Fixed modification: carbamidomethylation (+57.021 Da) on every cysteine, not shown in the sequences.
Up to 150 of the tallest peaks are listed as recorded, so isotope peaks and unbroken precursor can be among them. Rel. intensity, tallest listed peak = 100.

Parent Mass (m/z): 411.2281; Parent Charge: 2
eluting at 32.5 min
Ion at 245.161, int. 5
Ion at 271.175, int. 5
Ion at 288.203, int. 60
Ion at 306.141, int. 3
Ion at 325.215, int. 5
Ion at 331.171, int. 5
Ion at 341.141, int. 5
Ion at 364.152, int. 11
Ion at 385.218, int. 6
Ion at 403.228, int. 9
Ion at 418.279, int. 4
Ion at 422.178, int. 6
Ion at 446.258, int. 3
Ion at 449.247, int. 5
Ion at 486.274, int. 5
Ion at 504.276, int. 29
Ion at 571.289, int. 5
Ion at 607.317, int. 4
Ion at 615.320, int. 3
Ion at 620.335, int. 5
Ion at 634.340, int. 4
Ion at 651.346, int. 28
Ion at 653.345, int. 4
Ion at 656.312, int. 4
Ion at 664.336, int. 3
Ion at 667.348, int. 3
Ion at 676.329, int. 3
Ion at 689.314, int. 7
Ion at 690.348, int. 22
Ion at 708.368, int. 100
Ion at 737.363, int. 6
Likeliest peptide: LGFTDIR (99%)
Calculated mass: 820.4443 Da; Precursor error: -3.2 ppm; Explained intensity: 67%; Backbone bonds with an ion: 5 of 6; Species: Caulobacter vibrioides; Order not fixed by the main ion series: I6-R7
Ions assigned: 288.20 [y2] | 403.23 [y3] | 504.28 [y4] | 651.35 [y5] | 708.37 [y6] | 271.18 [y2-NH3] | 385.22 [y3-H2O] | 364.15 [FTD internal]

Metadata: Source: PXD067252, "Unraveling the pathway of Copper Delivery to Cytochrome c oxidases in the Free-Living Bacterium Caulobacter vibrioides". Species sampled: Caulobacter vibrioides NA1000. Conditions of this sample: strain: NA1000; material: whole cells. Proteolytic enzyme: trypsin. Instrument for these spectra: timsTOF Pro.